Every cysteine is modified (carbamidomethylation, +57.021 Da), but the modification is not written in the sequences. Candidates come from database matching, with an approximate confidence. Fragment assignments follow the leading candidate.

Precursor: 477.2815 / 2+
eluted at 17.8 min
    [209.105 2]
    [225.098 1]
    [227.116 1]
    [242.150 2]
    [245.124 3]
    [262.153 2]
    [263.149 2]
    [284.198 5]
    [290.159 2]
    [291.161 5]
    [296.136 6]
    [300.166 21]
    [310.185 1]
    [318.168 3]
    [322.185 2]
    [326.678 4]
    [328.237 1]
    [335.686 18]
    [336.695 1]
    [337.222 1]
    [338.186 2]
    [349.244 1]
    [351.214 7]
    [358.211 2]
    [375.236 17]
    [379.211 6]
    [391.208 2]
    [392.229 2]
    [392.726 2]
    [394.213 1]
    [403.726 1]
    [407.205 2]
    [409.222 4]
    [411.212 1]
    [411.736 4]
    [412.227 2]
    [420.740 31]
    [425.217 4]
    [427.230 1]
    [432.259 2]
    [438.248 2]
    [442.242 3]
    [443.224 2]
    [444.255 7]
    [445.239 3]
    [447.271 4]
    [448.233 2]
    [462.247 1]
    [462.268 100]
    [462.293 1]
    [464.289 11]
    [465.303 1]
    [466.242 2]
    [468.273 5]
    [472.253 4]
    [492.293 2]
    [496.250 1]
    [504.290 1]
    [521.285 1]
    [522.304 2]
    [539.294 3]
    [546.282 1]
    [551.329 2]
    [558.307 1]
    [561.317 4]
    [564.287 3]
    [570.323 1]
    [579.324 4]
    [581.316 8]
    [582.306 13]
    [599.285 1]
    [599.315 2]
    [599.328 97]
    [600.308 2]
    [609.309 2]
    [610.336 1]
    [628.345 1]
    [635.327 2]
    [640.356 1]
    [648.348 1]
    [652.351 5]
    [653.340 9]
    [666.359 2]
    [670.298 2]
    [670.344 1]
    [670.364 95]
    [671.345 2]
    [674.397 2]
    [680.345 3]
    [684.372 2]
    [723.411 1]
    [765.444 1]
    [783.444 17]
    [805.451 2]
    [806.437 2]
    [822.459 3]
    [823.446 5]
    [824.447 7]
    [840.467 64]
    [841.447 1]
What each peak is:
262.15 → y2+ +SR
375.24 → y3+ +L
462.27 → y4+ +S
599.33 → y5+ +H
300.17 → y5++
670.36 → y6+ +A
335.69 → y6++
783.44 → y7+ +L
392.23 → y7++
840.47 → y8+ +G
420.74 → y8++
284.20 → b3+ +IGL
492.29 → b5+ +AH
579.32 → b6+ +S
245.12 → y2-NH3+
358.21 → y3-NH3+
444.26 → y4-H2O+
445.24 → y4-NH3+
581.32 → y5-H2O+
582.31 → y5-NH3+
291.16 → y5-H2O++
652.35 → y6-H2O+
653.34 → y6-NH3+
326.68 → y6-H2O++
765.44 → y7-H2O+
822.46 → y8-H2O+
823.45 → y8-NH3+
411.74 → y8-H2O++
412.23 → y8-NH3++
337.22 → b4-H2O+
561.32 → b6-H2O+
674.40 → b7-H2O+
551.33 → a6+
468.27 → p-H2O++
209.11 → int(AH)
225.10 → int(HS)
242.15 → int(GLA)
296.14 → int(AHS)
322.19 → int(LAH)
338.19 → int(HSL)
379.21 → int(GLAH)
409.22 → int(LAHS)
425.22 → int(HSLS)
Best candidate: IGLAHSLSR
Posterior probability: 80%
Alternatives: IGLAHSISR (20%)
Leucine and isoleucine cannot be told apart here.
Neutral mass: 952.548 Da

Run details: Sampled organism(s): Adineta vaga. Recorded for this sample: material: whole animal soluble protein extract. The protease used was trypsin. Spectra were acquired on timsTOF Pro.